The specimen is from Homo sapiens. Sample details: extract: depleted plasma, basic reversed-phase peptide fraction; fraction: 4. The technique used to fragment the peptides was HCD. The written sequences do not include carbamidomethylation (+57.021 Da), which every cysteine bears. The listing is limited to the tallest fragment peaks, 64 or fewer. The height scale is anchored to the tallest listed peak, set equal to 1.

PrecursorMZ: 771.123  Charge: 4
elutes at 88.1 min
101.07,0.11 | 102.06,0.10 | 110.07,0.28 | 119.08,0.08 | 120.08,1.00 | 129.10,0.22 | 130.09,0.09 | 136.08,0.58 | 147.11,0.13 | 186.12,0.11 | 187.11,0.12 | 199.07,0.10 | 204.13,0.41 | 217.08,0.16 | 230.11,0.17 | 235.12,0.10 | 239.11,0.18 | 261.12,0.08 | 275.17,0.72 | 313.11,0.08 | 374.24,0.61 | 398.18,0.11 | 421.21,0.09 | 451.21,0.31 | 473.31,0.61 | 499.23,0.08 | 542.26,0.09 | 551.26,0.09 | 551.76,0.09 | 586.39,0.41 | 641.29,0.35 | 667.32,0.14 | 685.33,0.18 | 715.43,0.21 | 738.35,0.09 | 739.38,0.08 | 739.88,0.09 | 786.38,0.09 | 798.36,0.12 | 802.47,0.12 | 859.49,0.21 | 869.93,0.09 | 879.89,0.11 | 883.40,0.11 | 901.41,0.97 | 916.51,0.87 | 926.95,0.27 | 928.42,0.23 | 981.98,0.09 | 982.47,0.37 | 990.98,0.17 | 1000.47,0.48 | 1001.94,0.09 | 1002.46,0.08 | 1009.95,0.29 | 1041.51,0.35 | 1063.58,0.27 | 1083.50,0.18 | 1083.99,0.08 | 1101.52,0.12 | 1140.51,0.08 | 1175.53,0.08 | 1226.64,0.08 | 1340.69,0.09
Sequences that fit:
  YPHTSVTDVTQNNFHNYFGGSEIVVAGK | confident
Modified residues: none; Molecular formula: C138H201N37O44; Monoisotopic mass: 3080.4628 Da; Bonds covered: 24 of 27; Protein match: Inter-alpha-trypsin inhibitor heavy chain H2 (ITIH2, P19823); Stretches of unproven order: Y1-P2, S5-V6, N13-F14
Matched peaks:
101.07,0.11 imm Q | 102.06,0.10 imm E | 110.07,0.28 imm H | 119.08,0.08 unassigned | 120.08,1.00 imm F | 129.10,0.22 y1-H2O | 130.09,0.09 y1-NH3 | 136.08,0.58 imm Y | 147.11,0.13 y1 | 186.12,0.11 y2-H2O | 187.11,0.12 y2-NH3 | 199.07,0.10 TD-H2O internal | 204.13,0.41 y2 | 217.08,0.16 TD internal | 230.11,0.17 TQ internal | 235.12,0.10 PH internal | 239.11,0.18 HT internal | 261.12,0.08 b2 | 275.17,0.72 y3 | 313.11,0.08 unassigned | 374.24,0.61 y4 | 398.18,0.11 b3 | 421.21,0.09 unassigned | 451.21,0.31 b8++ | 473.31,0.61 y5 | 499.23,0.08 b4 | 542.26,0.09 b10-H2O++ | 551.26,0.09 b10++ | 551.76,0.09 b10++ isotope | 586.39,0.41 y6 | 641.29,0.35 unassigned | 667.32,0.14 b6-H2O | 685.33,0.18 b6 | 715.43,0.21 y7 | 738.35,0.09 unassigned | 739.38,0.08 y14++ | 739.88,0.09 y14++ isotope | 786.38,0.09 b7 | 798.36,0.12 unassigned | 802.47,0.12 y8 | 859.49,0.21 y9 | 869.93,0.09 y16++ | 879.89,0.11 unassigned | 883.40,0.11 b8-H2O | 901.41,0.97 b8 | 916.51,0.87 y10 | 926.95,0.27 y17++ | 928.42,0.23 b16++ | 981.98,0.09 y18-H2O++ | 982.47,0.37 b9-H2O | 990.98,0.17 y18++ | 1000.47,0.48 b9 | 1001.94,0.09 unassigned | 1002.46,0.08 unassigned | 1009.95,0.29 b17++ | 1041.51,0.35 y19++ | 1063.58,0.27 y11 | 1083.50,0.18 unassigned | 1083.99,0.08 unassigned | 1101.52,0.12 b10 | 1140.51,0.08 b20++ | 1175.53,0.08 unassigned | 1226.64,0.08 y12 | 1340.69,0.09 y13